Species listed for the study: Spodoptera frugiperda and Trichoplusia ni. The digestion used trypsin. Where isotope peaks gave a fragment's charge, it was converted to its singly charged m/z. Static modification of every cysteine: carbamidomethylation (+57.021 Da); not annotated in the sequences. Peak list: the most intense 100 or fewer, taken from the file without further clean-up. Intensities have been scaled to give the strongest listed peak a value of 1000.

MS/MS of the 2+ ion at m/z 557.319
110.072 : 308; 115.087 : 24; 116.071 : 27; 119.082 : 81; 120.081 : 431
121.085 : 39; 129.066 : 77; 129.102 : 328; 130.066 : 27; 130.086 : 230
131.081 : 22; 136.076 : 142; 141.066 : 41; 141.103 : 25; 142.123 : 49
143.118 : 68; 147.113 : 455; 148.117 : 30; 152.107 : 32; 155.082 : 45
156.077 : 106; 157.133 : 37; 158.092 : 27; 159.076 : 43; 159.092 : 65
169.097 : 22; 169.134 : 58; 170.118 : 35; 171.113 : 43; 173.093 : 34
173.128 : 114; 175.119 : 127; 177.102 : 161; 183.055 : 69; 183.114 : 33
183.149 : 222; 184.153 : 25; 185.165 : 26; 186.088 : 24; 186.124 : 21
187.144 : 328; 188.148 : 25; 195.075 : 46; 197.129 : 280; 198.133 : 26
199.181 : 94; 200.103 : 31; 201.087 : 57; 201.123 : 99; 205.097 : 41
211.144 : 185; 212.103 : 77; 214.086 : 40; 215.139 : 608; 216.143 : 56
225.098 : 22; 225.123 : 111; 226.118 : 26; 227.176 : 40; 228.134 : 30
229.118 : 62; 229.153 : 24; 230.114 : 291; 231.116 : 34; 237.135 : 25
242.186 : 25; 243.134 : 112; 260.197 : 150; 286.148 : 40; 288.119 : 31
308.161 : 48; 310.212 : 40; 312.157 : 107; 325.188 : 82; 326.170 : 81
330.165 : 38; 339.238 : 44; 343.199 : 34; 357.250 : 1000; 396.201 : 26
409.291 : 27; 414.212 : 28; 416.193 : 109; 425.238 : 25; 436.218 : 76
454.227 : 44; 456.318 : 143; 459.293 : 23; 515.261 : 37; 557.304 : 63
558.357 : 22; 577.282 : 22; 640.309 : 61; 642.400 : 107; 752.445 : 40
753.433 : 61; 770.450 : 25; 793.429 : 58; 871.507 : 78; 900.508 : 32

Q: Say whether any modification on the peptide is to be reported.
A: Nope.

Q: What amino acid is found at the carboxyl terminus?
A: K, lysine.

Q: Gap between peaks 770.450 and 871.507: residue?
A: The step is 101.057; threonine (T) has residue mass 101.048 and matches it.

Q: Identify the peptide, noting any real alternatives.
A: ELTQWVPLK (0.99)

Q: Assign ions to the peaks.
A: 147.11 y1 +K, 260.20 y2 +L, 357.25 y3 +P, 456.32 y4 +V, 642.40 y5 +W, 770.45 y6 +Q, 871.51 y7 +T, 243.13 b2 +EL, 129.10 y1-H2O, 130.09 y1-NH3, 242.19 y2-H2O, 339.24 y3-H2O, 753.43 y6-NH3, 225.12 b2-H2O, 326.17 b3-H2O, 454.23 b4-H2O, 640.31 b5-H2O, 215.14 a2, 310.21 int. VPL, 325.19 int. LTQ-H2O, 343.20 int. LTQ, 414.21 int. QWV, 416.19 int. TQW, 515.26 int. TQWV, 159.09 imm(W), 148.12 y1 13C, 216.14 a2 13C

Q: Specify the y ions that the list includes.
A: y1, y2, y3, y4, y5, y6 and y7.

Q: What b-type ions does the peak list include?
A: b2.

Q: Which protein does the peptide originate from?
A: Protein KRI1 homolog (SFRICE_020642, A0A2H1WP70, Spodoptera frugiperda), residues 502 to 510 (other genes whose proteins hold it: 2).

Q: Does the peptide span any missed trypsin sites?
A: None.